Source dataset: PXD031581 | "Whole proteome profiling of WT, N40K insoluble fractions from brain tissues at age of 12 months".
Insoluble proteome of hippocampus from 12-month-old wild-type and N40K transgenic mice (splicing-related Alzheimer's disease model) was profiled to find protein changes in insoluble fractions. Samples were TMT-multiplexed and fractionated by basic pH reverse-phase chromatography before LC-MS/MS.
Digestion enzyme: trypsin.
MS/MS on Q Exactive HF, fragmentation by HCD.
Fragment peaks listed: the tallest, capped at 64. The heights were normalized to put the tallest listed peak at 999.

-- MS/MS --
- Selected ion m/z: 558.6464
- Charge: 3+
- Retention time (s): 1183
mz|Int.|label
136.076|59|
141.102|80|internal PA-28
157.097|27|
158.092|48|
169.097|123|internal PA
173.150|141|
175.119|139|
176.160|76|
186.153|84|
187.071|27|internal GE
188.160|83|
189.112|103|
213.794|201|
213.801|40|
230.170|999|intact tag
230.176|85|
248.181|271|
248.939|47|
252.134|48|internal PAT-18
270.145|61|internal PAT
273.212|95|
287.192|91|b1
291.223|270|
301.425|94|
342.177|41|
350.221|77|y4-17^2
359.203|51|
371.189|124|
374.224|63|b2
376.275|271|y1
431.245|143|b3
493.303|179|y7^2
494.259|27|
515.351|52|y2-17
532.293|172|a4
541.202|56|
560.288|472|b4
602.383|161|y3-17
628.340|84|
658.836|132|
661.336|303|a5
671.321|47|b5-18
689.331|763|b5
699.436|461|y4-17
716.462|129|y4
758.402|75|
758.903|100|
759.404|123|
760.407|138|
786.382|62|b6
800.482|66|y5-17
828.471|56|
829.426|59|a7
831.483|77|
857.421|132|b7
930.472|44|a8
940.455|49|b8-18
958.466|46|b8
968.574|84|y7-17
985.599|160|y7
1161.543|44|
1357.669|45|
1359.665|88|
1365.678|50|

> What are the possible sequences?
(+229.16)-GSGEEPATPSRK(+229.16), probability 99%

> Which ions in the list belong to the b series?
b1, b2, b3, b4, b5, b6, b7 and b8.

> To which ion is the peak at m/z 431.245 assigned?
Ion: b3. m/z: 431.245. Corresponds to the first 3 residues (GSG), charge 1+.